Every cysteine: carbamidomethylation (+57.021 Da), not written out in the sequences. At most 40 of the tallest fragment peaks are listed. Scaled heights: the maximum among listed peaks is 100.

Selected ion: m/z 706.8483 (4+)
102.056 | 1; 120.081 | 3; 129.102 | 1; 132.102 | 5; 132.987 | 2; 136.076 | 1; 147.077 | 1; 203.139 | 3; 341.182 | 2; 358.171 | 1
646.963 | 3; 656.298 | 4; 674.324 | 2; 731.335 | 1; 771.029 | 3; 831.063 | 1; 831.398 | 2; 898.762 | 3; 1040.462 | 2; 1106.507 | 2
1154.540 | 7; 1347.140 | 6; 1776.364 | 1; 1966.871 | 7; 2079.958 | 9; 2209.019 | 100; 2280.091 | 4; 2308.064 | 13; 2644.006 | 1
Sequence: PVDNRDHNEEMVTRCIIEVLSNAL [highly likely, 90%]
Modifications: only the fixed ones | Share of listed intensity explained: 83% | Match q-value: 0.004 | Organism: Mus musculus | Precursor neutral mass: 2823.364 Da | Stretches of unproven order: P1-I16, L20-N22
Interpreted peaks: {"Imm-E": 102.056, "y1": 132.102, "y2": 203.139, "b16^3+": 656.298, "b19^2+": 1154.540, "b23^2+": 1347.140, "b16": 1966.871, "b17": 2079.958, "b18": 2209.019, "a19": 2280.091, "b19": 2308.064}

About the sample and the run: In terms of species, the sample is from Mus musculus. Enzyme: none (no digestion step). Mass spectrometer used: Q Exactive.